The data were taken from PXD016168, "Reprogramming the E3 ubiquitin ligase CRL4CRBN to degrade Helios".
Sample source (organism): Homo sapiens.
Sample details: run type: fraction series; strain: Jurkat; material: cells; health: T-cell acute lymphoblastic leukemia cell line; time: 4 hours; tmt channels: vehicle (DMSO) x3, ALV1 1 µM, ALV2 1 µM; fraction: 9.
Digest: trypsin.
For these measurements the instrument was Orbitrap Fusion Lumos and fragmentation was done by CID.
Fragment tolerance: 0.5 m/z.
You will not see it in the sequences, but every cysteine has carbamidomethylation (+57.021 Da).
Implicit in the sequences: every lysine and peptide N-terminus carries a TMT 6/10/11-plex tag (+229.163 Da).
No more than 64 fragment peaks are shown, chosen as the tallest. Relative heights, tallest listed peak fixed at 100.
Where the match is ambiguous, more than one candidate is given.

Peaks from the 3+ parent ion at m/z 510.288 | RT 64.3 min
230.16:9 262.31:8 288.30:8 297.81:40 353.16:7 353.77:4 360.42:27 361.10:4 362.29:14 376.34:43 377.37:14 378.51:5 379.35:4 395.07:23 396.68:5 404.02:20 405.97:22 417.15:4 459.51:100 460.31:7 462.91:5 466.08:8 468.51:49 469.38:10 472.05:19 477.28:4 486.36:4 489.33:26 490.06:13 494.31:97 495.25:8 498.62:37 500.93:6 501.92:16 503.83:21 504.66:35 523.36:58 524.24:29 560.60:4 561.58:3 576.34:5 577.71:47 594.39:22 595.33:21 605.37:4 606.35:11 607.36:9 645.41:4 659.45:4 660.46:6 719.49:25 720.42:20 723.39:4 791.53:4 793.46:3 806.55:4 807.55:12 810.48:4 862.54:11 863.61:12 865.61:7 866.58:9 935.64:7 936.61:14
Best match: AAAYLSEAM[Oxidation]K
Chance of being right: 99%
Elemental formula: C62[13C]8H115N13[15N]2O20S
Share of listed intensity explained: 55%
Bonds covered: 6 of 9
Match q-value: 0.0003
From protein: Nuclear receptor-binding factor 2 (NRBF2, Q96F24)
Residues: 37-46
Neutral mass: 1527.842 Da
Assigned peaks: 459.51 b7-H2O(2+), 523.36 y2, 468.51 b7(2+), 577.71 b9(2+), 376.34 y1, 297.81 y3(2+), 504.66 precursor-H2O(3+), 360.42 b5(2+), 719.49 b5, 395.07 b6-H2O(2+), 405.97 y5(2+), 594.39 y3, 503.83 b8(2+), 404.02 b6(2+), 362.29 y4(2+), 377.37 y1+i, 606.35 b4, 262.31 y2(2+), 935.64 b7, 576.34 y3-H2O, 806.55 b6, 723.39 y4, 810.48 y5